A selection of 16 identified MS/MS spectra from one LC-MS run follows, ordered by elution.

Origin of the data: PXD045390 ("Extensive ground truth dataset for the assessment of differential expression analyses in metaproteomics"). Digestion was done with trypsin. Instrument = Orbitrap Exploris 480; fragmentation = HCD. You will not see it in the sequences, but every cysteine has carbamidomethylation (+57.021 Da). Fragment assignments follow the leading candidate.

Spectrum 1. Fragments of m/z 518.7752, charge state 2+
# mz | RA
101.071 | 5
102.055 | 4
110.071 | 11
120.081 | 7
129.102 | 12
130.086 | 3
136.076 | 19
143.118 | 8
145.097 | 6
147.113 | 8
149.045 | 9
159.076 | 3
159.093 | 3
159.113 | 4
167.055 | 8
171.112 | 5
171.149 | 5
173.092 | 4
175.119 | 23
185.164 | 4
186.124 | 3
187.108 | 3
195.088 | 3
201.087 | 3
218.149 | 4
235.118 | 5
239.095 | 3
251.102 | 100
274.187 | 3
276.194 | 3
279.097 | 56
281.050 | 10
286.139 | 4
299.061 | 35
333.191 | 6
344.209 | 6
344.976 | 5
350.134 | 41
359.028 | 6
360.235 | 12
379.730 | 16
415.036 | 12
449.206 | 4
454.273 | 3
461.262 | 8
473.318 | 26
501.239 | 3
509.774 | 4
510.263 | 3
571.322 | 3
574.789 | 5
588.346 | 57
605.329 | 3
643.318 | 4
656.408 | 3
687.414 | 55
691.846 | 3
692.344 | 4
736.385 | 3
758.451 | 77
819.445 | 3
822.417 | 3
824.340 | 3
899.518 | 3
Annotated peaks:
175.119  y1 +R
360.235  y3 +GK
473.318  y4 +I
588.346  y5 +D
687.414  y6 +V
344.209  y6^2
758.451  y7 +A
379.730  y7^2
461.262  y8^2 +Y
279.097  b2 +DY
350.134  b3 +A
449.206  b4 +V
571.322  y5-NH3
251.102  a2
509.774  prec-H2O^2
510.263  prec-NH3^2
143.118  AV-CO internal
171.112  AV internal
186.124  GK internal
286.139  AVD internal
136.076  imm(Y)
ID: DYAVDIGKR
How sure: 0.99
Not ruled out: -
Formula: C45H73N13O15 | Intensity explained: 69% | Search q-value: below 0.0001 | Stretches of unproven order: G7-K8

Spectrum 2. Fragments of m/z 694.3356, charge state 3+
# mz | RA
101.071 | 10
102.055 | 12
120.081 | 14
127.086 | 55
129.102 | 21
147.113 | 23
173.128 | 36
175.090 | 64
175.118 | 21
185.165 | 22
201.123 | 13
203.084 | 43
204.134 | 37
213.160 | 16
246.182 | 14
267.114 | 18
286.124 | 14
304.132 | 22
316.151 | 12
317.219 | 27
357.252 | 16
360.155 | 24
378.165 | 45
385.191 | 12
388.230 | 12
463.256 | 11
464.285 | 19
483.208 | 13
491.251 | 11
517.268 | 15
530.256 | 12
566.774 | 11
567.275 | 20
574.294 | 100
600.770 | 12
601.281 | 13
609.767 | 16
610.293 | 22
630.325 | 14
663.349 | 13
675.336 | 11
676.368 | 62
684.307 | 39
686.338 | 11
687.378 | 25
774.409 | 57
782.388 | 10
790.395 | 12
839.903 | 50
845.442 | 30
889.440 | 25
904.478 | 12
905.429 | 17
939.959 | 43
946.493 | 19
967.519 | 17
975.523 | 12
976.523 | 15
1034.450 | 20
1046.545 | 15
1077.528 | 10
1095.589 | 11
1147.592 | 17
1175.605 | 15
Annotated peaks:
147.113  y1 +K
246.182  y2 +V
1046.545  y10
1147.592  y11 +T
574.294  y11^2
782.388  y15^2
839.903  y16^2 +D
889.440  y17^2 +V
939.959  y18^2 +T
203.084  b2 +AM
304.132  b3 +T
129.102  y1-H2O
286.124  b3-H2O
385.191  b4-H2O
175.090  a2
316.151  TVD internal
102.055  imm(E)
ID: AMTVDAVDMTGADKDGKEVK
How sure: 0.90
Not ruled out: -
Formula: C85H145N23O33S2 | Intensity explained: 34% | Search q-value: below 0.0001 | Stretches of unproven order: A1-M2, A6-M9, G11-E18

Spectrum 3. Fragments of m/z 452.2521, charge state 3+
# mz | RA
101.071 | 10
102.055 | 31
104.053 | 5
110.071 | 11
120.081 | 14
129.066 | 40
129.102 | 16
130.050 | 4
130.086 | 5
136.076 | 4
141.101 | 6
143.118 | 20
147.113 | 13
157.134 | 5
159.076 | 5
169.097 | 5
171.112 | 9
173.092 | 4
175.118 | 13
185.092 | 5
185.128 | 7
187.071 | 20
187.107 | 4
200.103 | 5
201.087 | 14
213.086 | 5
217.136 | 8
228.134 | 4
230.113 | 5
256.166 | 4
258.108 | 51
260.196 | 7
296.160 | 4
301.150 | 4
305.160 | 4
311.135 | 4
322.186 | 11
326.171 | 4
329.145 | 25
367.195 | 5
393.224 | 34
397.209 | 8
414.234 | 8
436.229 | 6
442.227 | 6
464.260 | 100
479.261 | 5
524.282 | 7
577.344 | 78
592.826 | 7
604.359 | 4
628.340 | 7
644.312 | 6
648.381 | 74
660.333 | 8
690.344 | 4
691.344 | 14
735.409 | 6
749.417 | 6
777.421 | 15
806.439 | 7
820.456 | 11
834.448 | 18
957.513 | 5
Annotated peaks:
147.113  y1 +K
260.196  y2 +L
749.417  y7
820.456  y8 +A
957.513  y9 +H
479.261  y9^2
592.826  y12^2 +GAV
628.340  y13^2 +A
171.112  b2 +VA
228.134  b3 +G
129.102  y1-H2O
130.086  y1-NH3
143.118  a2
102.055  imm(E)
110.071  imm(H)
120.081  imm(F)
ID: VAGAVHAFGGEVLK
How sure: 0.90
Not ruled out: -
Formula: C62H99N17O17 | Intensity explained: 20% | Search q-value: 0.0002 | Stretches of unproven order: A4-V5, F8-V12
Probably co-isolated: AGEALAAFR (2+, m/z 453.24): b2 129.066, y1 175.118, b3 258.108, y2 322.186, b4 329.145, y3 393.224, b5 442.227, y4 464.260, y5 577.344, y6 648.381, y7 777.421, y8 834.448

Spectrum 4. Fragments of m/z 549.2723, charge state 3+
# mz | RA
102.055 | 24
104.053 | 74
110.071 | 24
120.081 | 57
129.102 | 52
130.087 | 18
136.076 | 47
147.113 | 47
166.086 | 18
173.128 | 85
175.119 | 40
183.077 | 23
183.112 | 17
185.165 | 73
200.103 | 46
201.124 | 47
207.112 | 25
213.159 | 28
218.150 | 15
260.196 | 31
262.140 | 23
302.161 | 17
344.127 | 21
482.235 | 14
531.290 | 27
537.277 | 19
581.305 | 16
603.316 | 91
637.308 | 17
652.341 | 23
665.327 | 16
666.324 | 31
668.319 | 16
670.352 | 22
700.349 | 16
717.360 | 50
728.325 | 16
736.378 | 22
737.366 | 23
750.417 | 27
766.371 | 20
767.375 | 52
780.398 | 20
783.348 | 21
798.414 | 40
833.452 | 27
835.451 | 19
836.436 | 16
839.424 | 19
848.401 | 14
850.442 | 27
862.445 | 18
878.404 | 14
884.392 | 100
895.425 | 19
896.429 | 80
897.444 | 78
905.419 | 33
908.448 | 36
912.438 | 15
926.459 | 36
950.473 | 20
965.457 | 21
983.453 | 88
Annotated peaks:
147.113  y1 +K
260.196  y2 +L
603.316  y5 +PMD
302.161  y5^2
717.360  y6 +N
848.401  y7 +M
905.419  y8 +G
670.352  b7
798.414  b9 +AG
129.102  y1-H2O
130.087  y1-NH3
482.235  b5-H2O
581.305  b6-H2O
652.341  b7-H2O
780.398  b9-H2O
102.055  a1
200.103  AAG internal
344.127  PMD internal
104.053  imm(M)
ID: EGNKAVAAGMNPMDLK
How sure: 0.90
Not ruled out: -
Formula: C68H116N20O23S2 | Intensity explained: 31% | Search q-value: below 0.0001 | Stretches of unproven order: E1-A7, P12-D14

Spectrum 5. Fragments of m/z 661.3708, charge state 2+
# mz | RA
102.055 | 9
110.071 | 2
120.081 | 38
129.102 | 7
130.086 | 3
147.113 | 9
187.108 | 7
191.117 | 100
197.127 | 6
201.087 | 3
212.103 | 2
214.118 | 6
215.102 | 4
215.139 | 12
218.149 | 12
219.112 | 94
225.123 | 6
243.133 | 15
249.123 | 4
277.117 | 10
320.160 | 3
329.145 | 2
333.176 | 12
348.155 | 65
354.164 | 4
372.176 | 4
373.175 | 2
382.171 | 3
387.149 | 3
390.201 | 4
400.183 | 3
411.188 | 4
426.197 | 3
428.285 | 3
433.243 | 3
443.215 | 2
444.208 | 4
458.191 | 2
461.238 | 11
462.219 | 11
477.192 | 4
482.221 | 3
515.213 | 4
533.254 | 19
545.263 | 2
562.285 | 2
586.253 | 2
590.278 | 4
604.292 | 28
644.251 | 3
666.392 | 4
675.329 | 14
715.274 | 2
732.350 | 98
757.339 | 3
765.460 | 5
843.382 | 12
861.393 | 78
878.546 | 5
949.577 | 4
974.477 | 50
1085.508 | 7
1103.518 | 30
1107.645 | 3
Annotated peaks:
147.113  y1 +K
428.285  y4 +PAI
666.392  y6 +TH
765.460  y7 +V
878.546  y8 +L
949.577  y9 +A
1107.645  y11 +GT
215.102  b2 +DV
373.175  b4 +GT
444.208  b5 +A
129.102  y1-H2O
130.086  y1-NH3
426.197  b5-H2O
187.108  a2
110.071  imm(H)
ID: DVGTALVTHPAIK
How sure: 0.90
Not ruled out: -
Formula: C59H100N16O18 | Intensity explained: 7% | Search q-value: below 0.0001 | Stretches of unproven order: D1-V2, G3-T4, T8-H9, P10-I12
Probably co-isolated: AFELEGAAAEDAK (2+, m/z 661.32): y2 218.149, b2 219.112, y3 333.176, b3 348.155, b4 461.238, y4 462.219, y5 533.254, b5 590.278, y6 604.292, y7 675.329, y8 732.350, y9 861.393, y10 974.477, y11 1103.518

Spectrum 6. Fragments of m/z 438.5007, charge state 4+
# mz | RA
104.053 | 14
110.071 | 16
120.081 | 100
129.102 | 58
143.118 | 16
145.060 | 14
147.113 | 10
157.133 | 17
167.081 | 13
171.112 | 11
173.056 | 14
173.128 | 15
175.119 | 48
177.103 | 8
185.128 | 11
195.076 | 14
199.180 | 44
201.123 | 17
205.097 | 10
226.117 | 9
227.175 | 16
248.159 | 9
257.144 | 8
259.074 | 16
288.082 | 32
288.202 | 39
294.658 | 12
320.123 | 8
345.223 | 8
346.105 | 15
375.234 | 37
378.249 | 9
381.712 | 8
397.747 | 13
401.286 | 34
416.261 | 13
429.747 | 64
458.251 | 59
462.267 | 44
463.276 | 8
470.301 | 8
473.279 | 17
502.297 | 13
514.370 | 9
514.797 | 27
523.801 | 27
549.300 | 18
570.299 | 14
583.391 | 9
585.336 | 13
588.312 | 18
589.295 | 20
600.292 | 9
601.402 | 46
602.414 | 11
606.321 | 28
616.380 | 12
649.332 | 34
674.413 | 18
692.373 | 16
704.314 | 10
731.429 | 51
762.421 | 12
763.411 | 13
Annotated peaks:
175.119  y1 +R
288.202  y2 +L
375.234  y3 +S
462.267  y4 +S
549.300  y5 +S
606.321  y6 +G
470.301  b4
473.279  b9^2
523.801  b10^2 +T
588.312  y6-H2O
589.295  y6-NH3
294.658  y6-H2O^2
514.797  b10-H2O^2
110.071  imm(H)
ID: KLIDLPHGATVGSSSLR
How sure: 0.99
Not ruled out: -
Formula: C76H131N23O24 | Intensity explained: 26% | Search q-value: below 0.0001 | Stretches of unproven order: K1-D4, L5-A9

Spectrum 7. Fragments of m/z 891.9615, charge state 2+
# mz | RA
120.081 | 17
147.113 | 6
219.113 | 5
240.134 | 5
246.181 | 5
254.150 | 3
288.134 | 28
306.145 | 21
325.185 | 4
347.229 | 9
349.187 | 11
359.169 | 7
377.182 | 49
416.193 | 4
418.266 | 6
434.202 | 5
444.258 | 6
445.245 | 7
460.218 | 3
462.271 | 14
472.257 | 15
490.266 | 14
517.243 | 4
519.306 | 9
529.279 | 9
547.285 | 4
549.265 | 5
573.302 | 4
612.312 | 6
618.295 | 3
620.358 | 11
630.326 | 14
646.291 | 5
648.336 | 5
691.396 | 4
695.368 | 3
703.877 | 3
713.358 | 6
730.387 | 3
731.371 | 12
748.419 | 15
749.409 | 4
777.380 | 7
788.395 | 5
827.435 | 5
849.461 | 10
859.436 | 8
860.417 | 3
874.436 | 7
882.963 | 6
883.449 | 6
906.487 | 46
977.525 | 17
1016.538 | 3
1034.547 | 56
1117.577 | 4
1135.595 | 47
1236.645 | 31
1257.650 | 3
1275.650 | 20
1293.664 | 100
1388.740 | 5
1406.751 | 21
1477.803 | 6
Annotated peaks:
147.113  y1 +K
246.181  y2 +V
347.229  y3 +T
418.266  y4 +A
620.358  y6 +TT
691.396  y7 +A
748.419  y8 +G
849.461  y9 +T
906.487  y10 +G
977.525  y11 +A
1034.547  y12 +G
1135.595  y13 +T
1236.645  y14 +T
1293.664  y15 +G
1406.751  y16 +L
703.877  y16^2
306.145  b3 +GTF
377.182  b4 +A
490.266  b5 +L
547.285  b6 +G
648.336  b7 +T
1016.538  y12-H2O
1117.577  y13-H2O
1275.650  y15-H2O
1388.740  y16-H2O
695.368  y16-NH3^2
730.387  y17-H2O^2
288.134  b3-H2O
359.169  b4-H2O
472.257  b5-H2O
529.279  b6-H2O
630.326  b7-H2O
731.371  b8-H2O
788.395  b9-H2O
859.436  b10-H2O
349.187  a4
462.271  a5
882.963  prec-H2O^2
883.449  prec-NH3^2
219.113  FA internal
120.081  imm(F)
ID: GTFALGTTGAGTGATTATVK
How sure: 0.99
Not ruled out: -
Formula: C76H127N21O28 | Intensity explained: 85% | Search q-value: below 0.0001 | Stretches of unproven order: G1-F3

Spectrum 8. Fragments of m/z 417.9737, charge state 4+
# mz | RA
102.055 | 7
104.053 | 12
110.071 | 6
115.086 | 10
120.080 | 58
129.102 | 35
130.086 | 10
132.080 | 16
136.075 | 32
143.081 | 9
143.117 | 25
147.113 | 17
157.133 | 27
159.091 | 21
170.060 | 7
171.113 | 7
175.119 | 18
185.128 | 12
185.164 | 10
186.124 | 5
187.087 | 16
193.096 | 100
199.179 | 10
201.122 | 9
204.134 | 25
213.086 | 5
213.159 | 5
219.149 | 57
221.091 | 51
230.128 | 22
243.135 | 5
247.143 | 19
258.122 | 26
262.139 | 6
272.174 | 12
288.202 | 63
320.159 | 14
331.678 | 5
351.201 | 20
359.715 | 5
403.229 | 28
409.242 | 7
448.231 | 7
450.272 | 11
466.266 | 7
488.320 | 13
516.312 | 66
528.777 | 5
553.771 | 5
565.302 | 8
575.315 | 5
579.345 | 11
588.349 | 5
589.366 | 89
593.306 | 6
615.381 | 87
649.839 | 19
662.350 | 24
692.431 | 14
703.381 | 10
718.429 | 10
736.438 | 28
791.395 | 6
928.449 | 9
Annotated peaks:
147.113  y1 +K
204.134  y2 +G
351.201  y3 +F
450.272  y4 +V
565.302  y5 +D
662.350  y6 +P
331.678  y6^2
791.395  y7 +E
928.449  y8 +H
528.777  y9^2 +K
649.839  y11^2 +IE
185.128  b2 +LA
129.102  y1-H2O
130.086  y1-NH3
186.124  y2-H2O
157.133  a2
102.055  imm(E)
110.071  imm(H)
120.080  imm(F)
159.091  imm(W)
ID: LAWIEKHEPDVFGK
How sure: 0.99
Not ruled out: -
Formula: C79H117N19O21 | Intensity explained: 25% | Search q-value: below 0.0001 | From protein: Xylulose kinase (xylB, Q1MBL7) | Stretches of unproven order: L1-A2, I4-E5

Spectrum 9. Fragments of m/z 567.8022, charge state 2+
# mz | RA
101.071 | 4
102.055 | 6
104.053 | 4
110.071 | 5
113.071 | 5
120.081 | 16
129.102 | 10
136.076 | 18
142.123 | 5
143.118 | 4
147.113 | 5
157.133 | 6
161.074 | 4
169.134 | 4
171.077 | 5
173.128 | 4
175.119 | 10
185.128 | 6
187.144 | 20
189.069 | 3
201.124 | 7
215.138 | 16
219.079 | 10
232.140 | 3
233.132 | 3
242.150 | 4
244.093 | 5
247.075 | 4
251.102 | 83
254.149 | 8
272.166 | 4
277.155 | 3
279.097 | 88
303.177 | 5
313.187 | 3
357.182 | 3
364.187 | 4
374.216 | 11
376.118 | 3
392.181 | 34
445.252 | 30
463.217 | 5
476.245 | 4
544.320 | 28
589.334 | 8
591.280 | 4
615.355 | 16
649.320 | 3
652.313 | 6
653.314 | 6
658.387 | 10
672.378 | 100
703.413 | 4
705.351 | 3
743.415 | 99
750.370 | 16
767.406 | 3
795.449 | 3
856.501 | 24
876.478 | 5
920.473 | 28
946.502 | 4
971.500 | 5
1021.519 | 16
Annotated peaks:
175.119  y1 +R
232.140  y2 +G
303.177  y3 +A
374.216  y4 +A
445.252  y5 +A
544.320  y6 +V
615.355  y7 +A
672.378  y8 +G
743.415  y9 +A
856.501  y10 +L
279.097  b2 +DY
392.181  b3 +L
463.217  b4 +A
591.280  b6 +GA
251.102  a2
364.187  a3
157.133  LA-CO internal
185.128  LA internal
242.150  LAG internal
277.155  YL internal
313.187  LAGA internal
136.076  imm(Y)
ID: DYLAGAVAAAGR
How sure: 0.90
Not ruled out: -
Formula: C49H79N15O16 | Intensity explained: 67% | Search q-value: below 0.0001 | Stretches of unproven order: D1-Y2
Probably co-isolated: ITGITEEIMK (2+, m/z 567.81): y1 147.113, b2 215.138, y5 649.320, y6 750.370, y8 920.473, y9 1021.519

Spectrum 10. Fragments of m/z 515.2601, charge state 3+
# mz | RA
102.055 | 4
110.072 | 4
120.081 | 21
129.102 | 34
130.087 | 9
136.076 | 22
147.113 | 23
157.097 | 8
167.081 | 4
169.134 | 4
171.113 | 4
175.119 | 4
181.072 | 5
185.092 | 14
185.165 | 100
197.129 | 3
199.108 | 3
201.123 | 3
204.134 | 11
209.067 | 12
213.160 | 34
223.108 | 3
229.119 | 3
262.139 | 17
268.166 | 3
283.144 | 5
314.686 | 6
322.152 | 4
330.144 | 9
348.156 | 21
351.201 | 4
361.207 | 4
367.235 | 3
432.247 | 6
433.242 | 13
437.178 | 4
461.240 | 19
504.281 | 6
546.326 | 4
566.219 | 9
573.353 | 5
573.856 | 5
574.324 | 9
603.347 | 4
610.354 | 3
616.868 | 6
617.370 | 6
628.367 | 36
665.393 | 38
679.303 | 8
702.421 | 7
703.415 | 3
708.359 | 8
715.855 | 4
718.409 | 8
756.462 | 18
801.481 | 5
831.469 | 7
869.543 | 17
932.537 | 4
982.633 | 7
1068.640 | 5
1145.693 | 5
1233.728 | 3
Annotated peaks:
175.119  y1 +R
504.281  y4 +ELS
603.347  y5 +V
702.421  y6 +V
831.469  y7 +E
715.855  y12^2
229.119  b2 +LD
348.156  b6-H2O^2
201.123  a2
102.055  imm(E)
110.072  imm(H)
120.081  imm(F)
ID: LDAEHFEVVELSR
How sure: 0.90
Not ruled out: -
Formula: C68H106N18O23 | Intensity explained: 13% | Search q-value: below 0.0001 | Stretches of unproven order: A3-F6, E10-S12
Probably co-isolated: IVPSYLLKPVAVDK (3+, m/z 514.65): y1 147.113, b2 213.160, y2 262.139, y4 432.247, y6 628.367, y7 756.462, y9 982.633

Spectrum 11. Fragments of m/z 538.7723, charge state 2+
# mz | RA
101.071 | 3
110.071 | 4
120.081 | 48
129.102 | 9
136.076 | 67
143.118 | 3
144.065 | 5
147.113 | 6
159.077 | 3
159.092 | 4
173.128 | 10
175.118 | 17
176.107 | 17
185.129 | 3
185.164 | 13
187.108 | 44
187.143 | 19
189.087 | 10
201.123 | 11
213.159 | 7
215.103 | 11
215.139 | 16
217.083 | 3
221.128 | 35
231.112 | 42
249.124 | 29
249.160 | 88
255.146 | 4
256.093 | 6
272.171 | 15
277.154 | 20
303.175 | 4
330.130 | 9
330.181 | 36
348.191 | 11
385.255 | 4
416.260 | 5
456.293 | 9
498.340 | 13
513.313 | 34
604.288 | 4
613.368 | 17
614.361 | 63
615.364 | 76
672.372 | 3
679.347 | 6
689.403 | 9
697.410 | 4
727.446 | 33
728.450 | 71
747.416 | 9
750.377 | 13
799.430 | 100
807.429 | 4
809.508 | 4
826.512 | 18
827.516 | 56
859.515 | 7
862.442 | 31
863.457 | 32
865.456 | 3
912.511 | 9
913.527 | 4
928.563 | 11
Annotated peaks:
175.118  y1 +R
303.175  y2 +Q
416.260  y3 +L
747.416  y6 +MSL
862.442  y7 +D
215.103  b2 +DV
330.130  b3 +D
187.108  a2
101.071  imm(Q)
ID: DVDMSLLQR
How sure: 0.90
Not ruled out: -
Formula: C44H77N13O16S | Intensity explained: 10% | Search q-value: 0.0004 | Stretches of unproven order: D1-V2, M4-L6
Probably co-isolated: FTVLTGPLAR (2+, m/z 537.82): b2 249.124, b3 348.191, y4 456.293, y5 513.313, y6 614.361, y7 727.446, y8 826.512

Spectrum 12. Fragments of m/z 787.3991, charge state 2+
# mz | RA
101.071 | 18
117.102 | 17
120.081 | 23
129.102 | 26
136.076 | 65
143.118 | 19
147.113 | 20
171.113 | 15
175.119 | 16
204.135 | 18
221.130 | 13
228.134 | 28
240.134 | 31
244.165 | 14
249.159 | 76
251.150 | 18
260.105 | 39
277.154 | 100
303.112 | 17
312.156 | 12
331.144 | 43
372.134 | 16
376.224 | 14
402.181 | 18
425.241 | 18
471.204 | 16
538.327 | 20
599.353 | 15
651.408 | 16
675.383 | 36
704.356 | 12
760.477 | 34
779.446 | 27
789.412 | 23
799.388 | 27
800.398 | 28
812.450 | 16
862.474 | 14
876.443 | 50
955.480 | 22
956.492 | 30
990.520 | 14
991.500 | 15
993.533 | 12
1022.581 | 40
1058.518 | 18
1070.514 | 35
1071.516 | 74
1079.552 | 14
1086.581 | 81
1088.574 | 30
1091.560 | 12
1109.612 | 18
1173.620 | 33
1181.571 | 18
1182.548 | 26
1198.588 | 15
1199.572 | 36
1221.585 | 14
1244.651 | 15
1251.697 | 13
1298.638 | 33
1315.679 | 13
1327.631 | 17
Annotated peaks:
147.113  y1 +K
799.388  y7
955.480  y9 +GV
1070.514  y10 +D
1198.588  y11 +Q
277.154  b2 +LY
376.224  b3 +V
129.102  y1-H2O
1181.571  y11-NH3
249.159  a2
101.071  imm(Q)
120.081  imm(F)
136.076  imm(Y)
800.398  y7 M+1
ID: LYVQDGVYEAFAAK
How sure: 0.90
Not ruled out: -
Formula: C74H108N16O22 | Intensity explained: 29% | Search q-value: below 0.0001 | Stretches of unproven order: L1-Y2, G6-V7, Y8-A13

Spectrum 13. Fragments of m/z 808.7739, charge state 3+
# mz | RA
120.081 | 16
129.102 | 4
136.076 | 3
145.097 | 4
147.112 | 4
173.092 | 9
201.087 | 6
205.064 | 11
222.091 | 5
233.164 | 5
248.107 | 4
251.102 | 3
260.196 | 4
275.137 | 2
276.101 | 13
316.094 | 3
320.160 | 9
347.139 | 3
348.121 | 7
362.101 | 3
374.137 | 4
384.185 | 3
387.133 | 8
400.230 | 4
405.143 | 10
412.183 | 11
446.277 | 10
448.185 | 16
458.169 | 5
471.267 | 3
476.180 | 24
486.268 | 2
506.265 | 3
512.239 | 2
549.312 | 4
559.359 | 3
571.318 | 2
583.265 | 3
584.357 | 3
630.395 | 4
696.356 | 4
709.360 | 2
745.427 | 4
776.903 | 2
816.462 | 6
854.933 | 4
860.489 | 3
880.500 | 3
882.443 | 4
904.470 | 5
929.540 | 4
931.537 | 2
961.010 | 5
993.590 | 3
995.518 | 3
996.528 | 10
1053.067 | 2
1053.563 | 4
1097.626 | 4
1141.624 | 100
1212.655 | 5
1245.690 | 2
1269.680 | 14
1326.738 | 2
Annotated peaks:
400.230  y3 +PQR
471.267  y4 +A
860.489  y7 +YIL
931.537  y8 +A
1245.690  y11 +GEK
854.933  y15^2
904.470  y16^2 +V
961.010  y17^2 +L
996.528  y18^2 +A
1053.067  y19^2 +I
173.092  b2 +TA
320.160  b3 +F
486.268  b5-H2O
145.097  a2
120.081  imm(F)
136.076  imm(Y)
1053.563  y19^2 M+1
ID: TAFIALVNYADGEKAYILAPQR
How sure: 0.90
Not ruled out: -
Formula: C112H174N28O32 | Intensity explained: 20% | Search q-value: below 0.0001 | Stretches of unproven order: T1-A2, N8-D11, G12-K14, Y16-L18, P20-R22
Probably co-isolated: AEM[Oxidation]GAPDLADAIWLK (2+, m/z 808.90): y1 147.112, b2 201.087, y2 260.196, b3 348.121, b4 405.143, y3 446.277, b5 476.180, y4 559.359, y5 630.395, y6 745.427, y7 816.462, y8 929.540, y10 1141.624, y11 1212.655, y12 1269.680

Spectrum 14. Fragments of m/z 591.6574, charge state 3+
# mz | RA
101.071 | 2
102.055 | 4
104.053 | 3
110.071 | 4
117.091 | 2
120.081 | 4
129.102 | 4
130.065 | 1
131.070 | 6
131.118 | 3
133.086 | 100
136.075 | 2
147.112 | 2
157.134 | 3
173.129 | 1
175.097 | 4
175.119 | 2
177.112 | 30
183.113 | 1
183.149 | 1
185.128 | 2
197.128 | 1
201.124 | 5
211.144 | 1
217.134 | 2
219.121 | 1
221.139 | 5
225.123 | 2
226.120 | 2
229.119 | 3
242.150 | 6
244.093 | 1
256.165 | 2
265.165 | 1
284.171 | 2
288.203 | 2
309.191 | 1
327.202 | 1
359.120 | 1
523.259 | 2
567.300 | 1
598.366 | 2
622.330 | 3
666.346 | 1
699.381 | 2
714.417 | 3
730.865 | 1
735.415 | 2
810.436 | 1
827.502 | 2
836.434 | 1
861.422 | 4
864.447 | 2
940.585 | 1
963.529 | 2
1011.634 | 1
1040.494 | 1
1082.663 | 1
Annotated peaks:
175.119  y1 +R
523.259  y4 +NYA
622.330  y5 +V
735.415  y6 +L
864.447  y7 +E
963.529  y8 +V
185.128  b2 +AL
256.165  b3 +A
327.202  b4 +A
810.436  b9
666.346  y12-H2O^2
309.191  b4-H2O
157.134  a2
102.055  imm(E)
136.075  imm(Y)
ID: ALAAPESGIVELVNYAR
How sure: 0.90
Not ruled out: -
Formula: C79H129N21O25 | Intensity explained: 12% | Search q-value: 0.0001 | Stretches of unproven order: A1-L2, P5-I9, N14-A16

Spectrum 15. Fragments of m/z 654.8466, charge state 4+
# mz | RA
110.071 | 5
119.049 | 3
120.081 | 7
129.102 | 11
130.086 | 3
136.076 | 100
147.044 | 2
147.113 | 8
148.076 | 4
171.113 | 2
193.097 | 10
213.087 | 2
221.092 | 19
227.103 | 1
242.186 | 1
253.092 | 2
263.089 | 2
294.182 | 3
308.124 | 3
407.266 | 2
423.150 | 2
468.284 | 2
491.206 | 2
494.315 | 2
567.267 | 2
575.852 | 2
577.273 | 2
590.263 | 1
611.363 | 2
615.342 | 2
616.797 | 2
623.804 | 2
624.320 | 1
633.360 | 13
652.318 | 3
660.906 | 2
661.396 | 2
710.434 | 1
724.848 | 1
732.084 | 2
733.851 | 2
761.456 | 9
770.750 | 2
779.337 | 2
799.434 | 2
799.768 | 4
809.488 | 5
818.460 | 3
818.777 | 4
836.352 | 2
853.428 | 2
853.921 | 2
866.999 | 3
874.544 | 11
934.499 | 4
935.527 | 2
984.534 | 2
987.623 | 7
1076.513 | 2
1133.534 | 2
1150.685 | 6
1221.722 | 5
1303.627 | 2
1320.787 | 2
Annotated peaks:
147.113  y1 +K
294.182  y2 +F
407.266  y3 +L
633.360  y5 +PE
761.456  y6 +K
874.544  y7 +L
987.623  y8 +L
494.315  y8^2
1150.685  y9 +Y
575.852  y9^2
1221.722  y10 +A
611.363  y10^2
1320.787  y11 +V
660.906  y11^2
710.434  y12^2 +V
809.488  y14^2 +PT
866.999  y15^2 +D
935.527  y16^2 +H
732.084  y20^3
799.434  y22^3 +SD
221.092  b2 +YG
308.124  b3 +S
423.150  b4 +D
733.851  b15^2
129.102  y1-H2O
130.086  y1-NH3
491.206  b10-H2O^2
590.263  b12-H2O^2
724.848  b15-H2O^2
193.097  a2
171.113  VA internal
213.087  DP internal
227.103  PE internal
242.186  LK internal
253.092  HD internal
468.284  LKPE internal
110.071  imm(H)
120.081  imm(F)
136.076  imm(Y)
799.768  y22^3 M+1
ID: YGSDGGPLHDPTVVAYLLKPELFK
How sure: 0.99
Not ruled out: -
Formula: C123H186N28O35 | Intensity explained: 84% | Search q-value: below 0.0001 | Stretches of unproven order: Y1-G2, G5-L8, P11-T12, P20-E21

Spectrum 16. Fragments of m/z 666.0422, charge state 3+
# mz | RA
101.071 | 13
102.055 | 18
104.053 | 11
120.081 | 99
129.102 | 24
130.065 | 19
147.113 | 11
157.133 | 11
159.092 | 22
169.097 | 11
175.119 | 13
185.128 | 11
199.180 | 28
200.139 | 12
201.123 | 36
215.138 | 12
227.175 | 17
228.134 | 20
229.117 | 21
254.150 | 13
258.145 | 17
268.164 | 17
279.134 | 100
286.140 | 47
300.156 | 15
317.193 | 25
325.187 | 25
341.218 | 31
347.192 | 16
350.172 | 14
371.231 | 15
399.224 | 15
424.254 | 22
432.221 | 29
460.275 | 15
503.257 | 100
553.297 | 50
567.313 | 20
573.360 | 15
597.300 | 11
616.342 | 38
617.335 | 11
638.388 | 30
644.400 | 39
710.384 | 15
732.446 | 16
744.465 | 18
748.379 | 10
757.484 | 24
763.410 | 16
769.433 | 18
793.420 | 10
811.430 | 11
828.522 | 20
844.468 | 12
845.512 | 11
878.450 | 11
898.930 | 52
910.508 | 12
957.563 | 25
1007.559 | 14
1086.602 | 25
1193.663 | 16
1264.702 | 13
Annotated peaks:
147.113  y1 +K
347.192  y3 +AE
460.275  y4 +I
573.360  y5 +L
644.400  y6 +A
757.484  y7 +L
828.522  y8 +A
957.563  y9 +E
1086.602  y10 +E
597.300  b6
710.384  b7 +I
811.430  b8 +T
910.508  b9 +V
129.102  y1-H2O
258.145  y2-H2O
169.097  b2-NH3
793.420  b8-H2O
101.071  imm(Q)
102.055  imm(E)
ID: GKDPQAITVEEALALIAEK
How sure: 0.90
Not ruled out: -
Formula: C88H150N22O30 | Intensity explained: 22% | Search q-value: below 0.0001 | Stretches of unproven order: G1-A6, A17-E18